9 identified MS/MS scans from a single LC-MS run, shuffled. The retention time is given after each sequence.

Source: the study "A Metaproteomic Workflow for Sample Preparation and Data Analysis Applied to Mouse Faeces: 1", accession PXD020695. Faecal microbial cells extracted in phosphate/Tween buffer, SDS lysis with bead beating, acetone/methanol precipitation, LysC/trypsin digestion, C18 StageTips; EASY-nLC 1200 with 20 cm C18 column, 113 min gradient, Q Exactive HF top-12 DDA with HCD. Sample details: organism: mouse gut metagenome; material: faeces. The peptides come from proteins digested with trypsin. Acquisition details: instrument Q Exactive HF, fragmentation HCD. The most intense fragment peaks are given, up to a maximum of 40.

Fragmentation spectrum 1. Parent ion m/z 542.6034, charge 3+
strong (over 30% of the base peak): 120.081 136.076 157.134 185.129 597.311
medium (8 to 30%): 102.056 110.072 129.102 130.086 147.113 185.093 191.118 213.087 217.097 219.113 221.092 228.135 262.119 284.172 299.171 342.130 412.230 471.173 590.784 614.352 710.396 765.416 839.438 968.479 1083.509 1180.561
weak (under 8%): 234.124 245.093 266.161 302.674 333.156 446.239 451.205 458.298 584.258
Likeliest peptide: IAFNPDEEIGQGAHK (0.99)
Ions assigned:
- 102.06: immonium E
- 110.07: immonium H
- 120.08: immonium F
- 129.10: y1-H2O
- 130.09: y1-NH3
- 147.11: y1
- 157.13: a2
- 185.09: internal PD-CO
- 185.13: b2
- 191.12: internal AF-CO
- 213.09: internal PD
- 219.11: internal AF
- 234.12: internal FN-CO
- 262.12: internal FN
- 266.16: y2-H2O
- 284.17: y2
- 299.17: internal IGQ
- 333.16: internal AFN
- 342.13: internal PDE
- 412.23: y4
- 446.24: b4
- 471.17: internal PDEE
- 584.26: internal PDEEI
- 590.78: y11++
- 597.31: y6
- 710.40: y7
- 839.44: y8
- 968.48: y9
- 1083.51: y10
- 1180.56: y11
Recorded at 42.1 min

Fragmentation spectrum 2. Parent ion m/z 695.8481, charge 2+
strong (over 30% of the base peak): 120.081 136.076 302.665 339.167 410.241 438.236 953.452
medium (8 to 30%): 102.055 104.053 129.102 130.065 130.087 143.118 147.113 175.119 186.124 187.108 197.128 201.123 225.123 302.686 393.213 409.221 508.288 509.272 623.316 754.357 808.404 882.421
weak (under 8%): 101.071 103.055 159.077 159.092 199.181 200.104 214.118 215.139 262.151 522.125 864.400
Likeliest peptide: [Gln->pyro-Glu]-QLNVAQMDVFSR (0.99)
Ions assigned:
- 101.07: immonium Q
- 104.05: immonium M
- 120.08: immonium F
- 175.12: y1
- 186.12: internal NV-CO
- 197.13: a2
- 200.10: internal AQ
- 214.12: internal NV
- 225.12: b2
- 262.15: y2
- 339.17: b3
- 409.22: y3
- 410.24: a4
- 438.24: b4
- 508.29: y4
- 509.27: b5
- 623.32: y5
- 754.36: y6
- 864.40: y7-H2O
- 882.42: y7
- 953.45: y8
Recorded at 105.8 min

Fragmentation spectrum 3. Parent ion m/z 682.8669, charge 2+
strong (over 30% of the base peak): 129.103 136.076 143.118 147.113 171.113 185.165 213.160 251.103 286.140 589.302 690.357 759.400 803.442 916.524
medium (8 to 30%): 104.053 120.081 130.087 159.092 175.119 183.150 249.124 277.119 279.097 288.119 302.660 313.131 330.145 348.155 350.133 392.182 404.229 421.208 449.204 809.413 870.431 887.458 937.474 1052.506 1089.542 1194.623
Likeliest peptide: VADYIITGQWAK (0.99)
Ions assigned:
- 129.10: y1-H2O
- 130.09: y1-NH3
- 136.08: immonium Y
- 143.12: a2
- 147.11: y1
- 159.09: immonium W
- 171.11: b2
- 251.10: internal DY-CO
- 279.10: internal DY
- 286.14: b3
- 350.13: internal ADY
- 392.18: internal DYI
- 404.23: y3
- 421.21: a4
- 449.20: b4
- 690.36: y6
- 803.44: y7
- 916.52: y8
- 1194.62: y10
Recorded at 71.6 min

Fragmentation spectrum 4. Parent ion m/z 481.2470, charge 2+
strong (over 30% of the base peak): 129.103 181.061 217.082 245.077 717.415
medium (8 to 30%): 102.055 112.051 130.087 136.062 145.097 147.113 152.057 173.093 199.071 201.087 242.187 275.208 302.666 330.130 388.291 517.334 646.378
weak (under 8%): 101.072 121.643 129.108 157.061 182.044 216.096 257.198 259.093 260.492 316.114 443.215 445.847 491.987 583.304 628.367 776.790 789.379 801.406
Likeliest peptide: DEAEELKK (0.99)
Ions assigned:
- 102.06: immonium E
- 129.10: y1-H2O
- 130.09: y1-NH3
- 147.11: y1
- 173.09: internal EA-CO
- 201.09: internal EA
- 217.08: a2
- 242.19: internal LK
- 245.08: b2
- 257.20: y2-H2O
- 259.09: internal EE
- 275.21: y2
- 316.11: b3
- 330.13: internal EAE
- 388.29: y3
- 443.22: internal AEEL
- 517.33: y4
- 628.37: y5-H2O
- 646.38: y5
- 717.42: y6
Recorded at 8.4 min

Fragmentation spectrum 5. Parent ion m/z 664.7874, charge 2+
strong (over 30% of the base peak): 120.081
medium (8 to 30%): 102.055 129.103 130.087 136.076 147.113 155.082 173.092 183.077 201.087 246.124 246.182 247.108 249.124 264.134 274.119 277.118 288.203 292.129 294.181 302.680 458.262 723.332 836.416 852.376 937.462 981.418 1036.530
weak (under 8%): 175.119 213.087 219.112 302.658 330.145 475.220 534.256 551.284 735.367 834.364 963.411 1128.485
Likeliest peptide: EAFEEGDQEFK (0.99)
Ions assigned:
- 102.06: a1
- 120.08: immonium F
- 129.10: y1-H2O
- 130.09: y1-NH3
- 147.11: y1
- 173.09: a2
- 183.08: b2-H2O
- 201.09: b2
- 219.11: internal AF
- 249.12: internal FE-CO
- 277.12: internal FE
- 294.18: y2
- 330.15: b3-H2O
- 534.26: y4-NH3
- 551.28: y4
- 723.33: y6
- 834.36: y7-H2O
- 852.38: y7
- 963.41: y8-H2O
- 981.42: y8
- 1128.49: y9
Recorded at 32.5 min

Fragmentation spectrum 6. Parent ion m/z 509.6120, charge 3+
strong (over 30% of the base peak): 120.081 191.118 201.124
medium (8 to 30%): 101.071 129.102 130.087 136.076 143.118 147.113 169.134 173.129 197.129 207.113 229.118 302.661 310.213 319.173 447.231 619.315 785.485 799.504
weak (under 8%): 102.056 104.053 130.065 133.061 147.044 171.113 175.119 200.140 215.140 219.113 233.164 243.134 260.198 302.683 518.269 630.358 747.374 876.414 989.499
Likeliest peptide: DILPVLEQTAQSGR (0.99)
Ions assigned:
- 101.07: immonium Q
- 102.06: immonium E
- 175.12: y1
- 201.12: a2
- 229.12: b2
- 310.21: internal LPV
- 319.17: y3
- 447.23: y4
- 518.27: y5
- 619.32: y6
- 747.37: y7
- 876.41: y8
- 989.50: y9
Recorded at 80.4 min

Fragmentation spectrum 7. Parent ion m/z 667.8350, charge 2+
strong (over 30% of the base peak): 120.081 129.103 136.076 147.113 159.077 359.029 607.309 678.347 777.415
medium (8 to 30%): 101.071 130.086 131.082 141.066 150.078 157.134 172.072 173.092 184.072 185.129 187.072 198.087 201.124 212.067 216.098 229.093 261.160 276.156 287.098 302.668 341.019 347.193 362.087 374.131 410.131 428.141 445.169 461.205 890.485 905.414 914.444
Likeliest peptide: ASGNDIVAPYAEK (0.99)
Ions assigned:
- 129.10: y1-H2O
- 130.09: y1-NH3
- 131.08: a2
- 136.08: immonium Y
- 141.07: b2-H2O
- 147.11: y1
- 159.08: b2
- 172.07: internal GN
- 198.09: b3-H2O
- 216.10: b3
- 276.16: y2
- 287.10: internal GND
- 347.19: y3
- 374.13: internal SGND
- 428.14: b5-NH3
- 445.17: b5
- 461.21: internal PYAE
- 607.31: y5
- 678.35: y6
- 777.42: y7
Recorded at 31.1 min

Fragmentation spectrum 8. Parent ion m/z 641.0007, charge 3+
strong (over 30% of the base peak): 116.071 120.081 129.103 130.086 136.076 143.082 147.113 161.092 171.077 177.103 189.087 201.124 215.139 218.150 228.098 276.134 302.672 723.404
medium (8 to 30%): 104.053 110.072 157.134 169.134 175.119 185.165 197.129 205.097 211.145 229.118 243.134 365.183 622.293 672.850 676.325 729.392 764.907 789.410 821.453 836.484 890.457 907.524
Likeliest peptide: STGFAIGQDHAIYTAGIAK (0.99)
Ions assigned:
- 110.07: immonium H
- 120.08: immonium F
- 129.10: y1-H2O
- 130.09: y1-NH3
- 136.08: immonium Y
- 147.11: y1
- 161.09: a2
- 171.08: b2-H2O
- 177.10: internal GF-CO
- 189.09: b2
- 201.12: y2-NH3
- 205.10: internal GF
- 218.15: y2
- 228.10: b3-H2O
- 276.13: internal GFA
- 672.85: y13++
- 723.40: y7
- 729.39: y14++
- 764.91: y15++
- 836.48: y8
- 907.52: y9
Recorded at 61.6 min

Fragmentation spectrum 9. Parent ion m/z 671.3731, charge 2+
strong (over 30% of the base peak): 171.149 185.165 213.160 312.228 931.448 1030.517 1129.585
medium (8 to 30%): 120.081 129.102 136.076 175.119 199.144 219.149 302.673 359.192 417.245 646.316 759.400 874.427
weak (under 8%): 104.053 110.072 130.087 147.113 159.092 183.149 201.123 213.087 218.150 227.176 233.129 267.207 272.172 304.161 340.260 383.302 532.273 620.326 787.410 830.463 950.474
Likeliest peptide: LVVVGDLNDIER (0.99)
Ions assigned:
- 171.15: internal VV-CO
- 175.12: y1
- 185.17: a2
- 199.14: internal VV
- 213.16: b2
- 304.16: y2
- 312.23: b3
- 417.25: y3
- 532.27: y4
- 646.32: y5
- 759.40: y6
- 874.43: y7
- 931.45: y8
- 1030.52: y9
- 1129.59: y10
Recorded at 71.7 min